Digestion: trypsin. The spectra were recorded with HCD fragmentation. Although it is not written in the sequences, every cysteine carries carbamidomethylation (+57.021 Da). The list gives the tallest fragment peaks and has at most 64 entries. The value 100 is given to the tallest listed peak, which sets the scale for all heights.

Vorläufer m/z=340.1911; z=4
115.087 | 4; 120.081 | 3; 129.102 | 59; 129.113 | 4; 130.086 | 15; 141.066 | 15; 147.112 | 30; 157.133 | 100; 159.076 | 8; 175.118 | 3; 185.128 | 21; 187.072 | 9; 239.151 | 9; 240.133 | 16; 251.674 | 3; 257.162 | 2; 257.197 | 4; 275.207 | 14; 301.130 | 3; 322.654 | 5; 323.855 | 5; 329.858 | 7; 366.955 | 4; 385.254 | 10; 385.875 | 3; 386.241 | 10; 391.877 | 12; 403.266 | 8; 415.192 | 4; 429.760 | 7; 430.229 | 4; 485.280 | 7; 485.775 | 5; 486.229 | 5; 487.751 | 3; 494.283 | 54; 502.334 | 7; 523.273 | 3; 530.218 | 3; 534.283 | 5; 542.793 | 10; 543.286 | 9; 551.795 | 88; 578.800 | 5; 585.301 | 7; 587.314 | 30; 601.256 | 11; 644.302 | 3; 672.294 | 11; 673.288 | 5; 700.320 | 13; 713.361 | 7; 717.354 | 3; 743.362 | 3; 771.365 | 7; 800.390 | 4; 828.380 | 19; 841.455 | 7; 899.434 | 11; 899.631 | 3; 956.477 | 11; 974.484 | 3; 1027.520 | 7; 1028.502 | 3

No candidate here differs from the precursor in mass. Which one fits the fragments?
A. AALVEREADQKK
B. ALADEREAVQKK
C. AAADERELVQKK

Option B.

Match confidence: 99%
Fragment ions: 129.10 (y1-H2O) | 129.11 (imm(R)) | 130.09 (y1-NH3) | 147.11 (y1) | 157.13 (a2) | 159.08 (internal-AD-CO) | 185.13 (b2) | 187.07 (internal-AD) | 251.67 (y4²⁺) | 257.16 (internal-QK) | 257.20 (y2-H2O) | 275.21 (y2) | 329.86 (y8³⁺) | 385.25 (y3-H2O) | 386.24 (y3-NH3) | 391.88 (y10³⁺) | 403.27 (y3) | 415.19 (internal-ERE) | 429.76 (y7²⁺) | 485.28 (y8-H2O²⁺) | 486.23 (internal-EREA) | 494.28 (y8²⁺) | 502.33 (y4) | 530.22 (internal-DERE) | 542.79 (y9-H2O²⁺) | 543.29 (y9-NH3²⁺) | 551.80 (y9²⁺) | 578.80 (y10-NH3²⁺) | 587.31 (y10²⁺)